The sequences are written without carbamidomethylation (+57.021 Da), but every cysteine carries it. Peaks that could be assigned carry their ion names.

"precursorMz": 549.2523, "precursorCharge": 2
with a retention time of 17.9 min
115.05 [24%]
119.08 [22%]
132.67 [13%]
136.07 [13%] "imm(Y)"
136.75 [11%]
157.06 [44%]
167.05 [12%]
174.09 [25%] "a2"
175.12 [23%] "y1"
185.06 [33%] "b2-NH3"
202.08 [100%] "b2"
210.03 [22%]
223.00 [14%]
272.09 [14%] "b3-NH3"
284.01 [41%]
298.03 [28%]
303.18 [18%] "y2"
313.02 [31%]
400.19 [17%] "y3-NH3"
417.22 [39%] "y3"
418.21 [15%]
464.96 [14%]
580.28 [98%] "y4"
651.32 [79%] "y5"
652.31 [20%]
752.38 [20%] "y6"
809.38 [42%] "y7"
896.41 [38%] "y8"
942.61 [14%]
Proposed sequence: SNSGTAYNQR
P(correct): 99%
Lower-ranked matches: nothing close
Chemical formula: C43H68N16O18 | Calculated monoisotopic mass: 1096.4897 Da | Error: +0.3 ppm | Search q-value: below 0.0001 | Protein's organism: Streptococcus pneumoniae | Precursor neutral mass: 1096.490 Da

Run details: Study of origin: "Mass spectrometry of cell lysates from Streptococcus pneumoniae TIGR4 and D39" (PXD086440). The study's record names Streptococcus pneumoniae TIGR4 and Streptococcus pneumoniae D39. The protease here was trypsin. The data come from Q Exactive HF.